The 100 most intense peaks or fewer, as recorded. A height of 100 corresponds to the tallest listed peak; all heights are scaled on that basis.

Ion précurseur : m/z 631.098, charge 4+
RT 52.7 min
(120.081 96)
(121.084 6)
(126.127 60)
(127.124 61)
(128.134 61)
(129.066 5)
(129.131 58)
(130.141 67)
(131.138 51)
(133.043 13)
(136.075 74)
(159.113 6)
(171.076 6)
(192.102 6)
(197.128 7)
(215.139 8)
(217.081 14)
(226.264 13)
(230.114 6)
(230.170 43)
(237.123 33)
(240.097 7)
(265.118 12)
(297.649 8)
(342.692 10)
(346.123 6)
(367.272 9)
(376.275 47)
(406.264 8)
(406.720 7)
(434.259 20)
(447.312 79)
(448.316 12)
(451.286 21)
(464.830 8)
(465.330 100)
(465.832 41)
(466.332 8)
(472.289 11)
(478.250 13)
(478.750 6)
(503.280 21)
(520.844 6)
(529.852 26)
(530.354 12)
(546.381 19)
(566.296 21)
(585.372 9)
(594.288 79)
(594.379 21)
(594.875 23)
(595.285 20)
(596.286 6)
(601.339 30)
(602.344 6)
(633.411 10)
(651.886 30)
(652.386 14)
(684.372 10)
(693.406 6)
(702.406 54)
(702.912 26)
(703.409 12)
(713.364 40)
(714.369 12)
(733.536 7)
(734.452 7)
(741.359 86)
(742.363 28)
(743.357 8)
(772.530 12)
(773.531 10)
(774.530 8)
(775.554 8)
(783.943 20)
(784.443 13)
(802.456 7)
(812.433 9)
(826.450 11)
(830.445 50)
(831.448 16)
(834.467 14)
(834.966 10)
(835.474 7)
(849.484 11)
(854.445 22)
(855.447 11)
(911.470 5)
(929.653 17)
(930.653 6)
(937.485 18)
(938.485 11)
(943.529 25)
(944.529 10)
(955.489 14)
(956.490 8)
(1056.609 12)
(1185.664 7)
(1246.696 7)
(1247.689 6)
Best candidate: (tmt)-GFC(cam)FITYTDEEPVK(tmt)K(tmt) (high, 99%)
Monoisotopic mass: 2520.3543 Da
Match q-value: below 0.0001
Taxon: Homo sapiens
Fragment annotation: 120.081 -> imm. F; 121.084 -> imm. F isotope; 126.127 -> reporter; 127.124 -> reporter; 128.134 -> reporter; 129.131 -> reporter; 130.141 -> reporter; 131.138 -> reporter; 133.043 -> imm. C(cam); 136.075 -> imm. Y; 197.128 -> int(PV); 215.139 -> int(IT); 217.081 -> int(TD); 230.170 -> whole tag; 237.123 -> int(TY-CO); 265.118 -> int(TY); 346.123 -> int(TDE); 367.272 -> y2^2+; 376.275 -> y1; 406.264 -> a2; 434.259 -> b2; 465.330 -> y4^2+; 465.832 -> y4^2+ isotope; 466.332 -> y4^2+ 2nd isotope; 520.844 -> y5-H2O^2+; 529.852 -> y5^2+; 530.354 -> y5^2+ isotope; 566.296 -> a3; 585.372 -> y6-H2O^2+; 594.288 -> b3; 594.379 -> y6^2+; 651.886 -> y7^2+; 652.386 -> y7^2+ isotope; 693.406 -> y8-H2O^2+; 702.406 -> y8^2+; 702.912 -> y8^2+ isotope; 703.409 -> y8^2+ 2nd isotope; 713.364 -> a4; 714.369 -> a4 isotope; 733.536 -> y2; 741.359 -> b4; 742.363 -> b4 isotope; 783.943 -> y9^2+; 784.443 -> y9^2+ isotope; 826.450 -> a5; 834.467 -> y10^2+; 834.966 -> y10^2+ isotope; 835.474 -> y10^2+ 2nd isotope; 854.445 -> b5; 855.447 -> b5 isotope; 929.653 -> y4; 930.653 -> y4 isotope; 937.485 -> b6-H2O; 938.485 -> b6-H2O isotope; 955.489 -> b6; 956.490 -> b6 isotope

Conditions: In terms of species, the sample is from Homo sapiens. The sample: strain: SaOS-2; material: osteosarcoma cells; tmt mix: MST4 overexpression and empty vector control, three replicates each. Protein digestion was performed with trypsin. Fragmentation: HCD; instrument: Orbitrap Fusion.